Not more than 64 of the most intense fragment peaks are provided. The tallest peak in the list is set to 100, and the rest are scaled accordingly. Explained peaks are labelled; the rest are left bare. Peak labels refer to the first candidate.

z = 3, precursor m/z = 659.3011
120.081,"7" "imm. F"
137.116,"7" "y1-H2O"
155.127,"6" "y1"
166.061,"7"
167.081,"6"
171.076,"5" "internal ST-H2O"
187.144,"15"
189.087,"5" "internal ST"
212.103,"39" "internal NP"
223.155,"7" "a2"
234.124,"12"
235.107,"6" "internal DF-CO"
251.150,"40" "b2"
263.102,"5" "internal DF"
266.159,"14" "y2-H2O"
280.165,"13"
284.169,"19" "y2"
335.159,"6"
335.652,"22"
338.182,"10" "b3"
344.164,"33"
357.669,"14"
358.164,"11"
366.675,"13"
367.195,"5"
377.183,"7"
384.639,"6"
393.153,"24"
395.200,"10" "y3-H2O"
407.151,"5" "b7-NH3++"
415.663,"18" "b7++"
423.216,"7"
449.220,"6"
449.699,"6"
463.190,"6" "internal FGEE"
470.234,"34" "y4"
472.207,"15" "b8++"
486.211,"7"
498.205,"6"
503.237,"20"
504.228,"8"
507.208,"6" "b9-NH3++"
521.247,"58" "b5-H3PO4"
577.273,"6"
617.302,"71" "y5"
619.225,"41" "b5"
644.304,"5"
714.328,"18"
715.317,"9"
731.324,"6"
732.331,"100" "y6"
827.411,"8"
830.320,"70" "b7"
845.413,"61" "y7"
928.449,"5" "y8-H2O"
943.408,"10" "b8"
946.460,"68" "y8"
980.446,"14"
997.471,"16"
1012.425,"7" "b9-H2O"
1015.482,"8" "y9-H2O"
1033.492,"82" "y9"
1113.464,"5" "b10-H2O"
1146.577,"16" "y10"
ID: LHSS[Phospho]NPNLSTLDFGEEK[Label:13C(6)15N(2)] [0.80]; LHS[Phospho]SNPNLSTLDFGEEK[Label:13C(6)15N(2)] [0.15]
Taxon: Homo sapiens
Observed mass: 1974.881 Da

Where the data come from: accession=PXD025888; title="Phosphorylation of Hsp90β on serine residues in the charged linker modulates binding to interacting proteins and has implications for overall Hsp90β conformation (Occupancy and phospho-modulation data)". Source species: Homo sapiens. Source instrument: Orbitrap Fusion.